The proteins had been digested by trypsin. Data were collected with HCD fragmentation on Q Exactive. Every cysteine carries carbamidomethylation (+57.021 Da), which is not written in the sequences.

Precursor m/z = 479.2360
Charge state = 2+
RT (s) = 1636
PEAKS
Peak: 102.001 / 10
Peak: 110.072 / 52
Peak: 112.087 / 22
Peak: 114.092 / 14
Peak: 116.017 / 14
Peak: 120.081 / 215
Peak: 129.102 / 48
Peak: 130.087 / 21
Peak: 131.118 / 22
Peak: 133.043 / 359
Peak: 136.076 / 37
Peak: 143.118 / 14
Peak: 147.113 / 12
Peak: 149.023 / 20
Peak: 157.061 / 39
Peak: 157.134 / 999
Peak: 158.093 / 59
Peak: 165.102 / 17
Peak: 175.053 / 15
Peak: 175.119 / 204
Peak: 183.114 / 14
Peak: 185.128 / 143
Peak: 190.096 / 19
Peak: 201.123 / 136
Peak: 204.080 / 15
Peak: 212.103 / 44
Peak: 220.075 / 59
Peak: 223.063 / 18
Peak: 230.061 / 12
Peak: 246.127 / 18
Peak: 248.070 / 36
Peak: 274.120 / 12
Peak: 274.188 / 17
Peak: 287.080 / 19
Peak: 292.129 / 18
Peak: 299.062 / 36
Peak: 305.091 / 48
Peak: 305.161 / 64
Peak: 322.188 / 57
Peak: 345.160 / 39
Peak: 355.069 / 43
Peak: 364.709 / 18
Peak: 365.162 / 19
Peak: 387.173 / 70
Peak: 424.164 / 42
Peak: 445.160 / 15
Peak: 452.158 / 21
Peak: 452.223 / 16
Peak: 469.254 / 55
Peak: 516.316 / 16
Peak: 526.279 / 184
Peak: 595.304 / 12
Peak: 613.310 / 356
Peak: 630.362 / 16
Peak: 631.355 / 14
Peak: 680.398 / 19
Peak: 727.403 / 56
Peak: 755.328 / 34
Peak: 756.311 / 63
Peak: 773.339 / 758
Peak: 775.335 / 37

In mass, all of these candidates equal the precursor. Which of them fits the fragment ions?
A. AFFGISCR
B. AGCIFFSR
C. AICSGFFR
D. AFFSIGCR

Final answer: C, AICSGFFR. The number of matched b and y ions is 1 for A, 1 for B, 9 for C and 1 for D.

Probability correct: 99%
What each peak is: 112.09: Imm-R-NH3 | 120.08: Imm-F | 133.04: Imm-C(cam) | 157.13: a(2) | 158.09: y(1)-NH3 | 175.12: y(1) | 185.13: b(2) | 220.08: internal-CS-CO | 230.06: internal-CS-H2O | 246.13: internal-IC-CO | 248.07: internal-CS | 274.12: internal-IC | 287.08: internal-CSG-H2O | 292.13: internal-SGF | 305.09: internal-CSG | 305.16: y(2)-NH3 | 322.19: y(2) | 345.16: b(3) | 387.17: y(6)²⁺ | 452.16: internal-CSGF | 469.25: y(3) | 526.28: y(4) | 595.30: y(5)-H2O | 613.31: y(5) | 755.33: y(6)-H2O | 756.31: y(6)-NH3 | 773.34: y(6)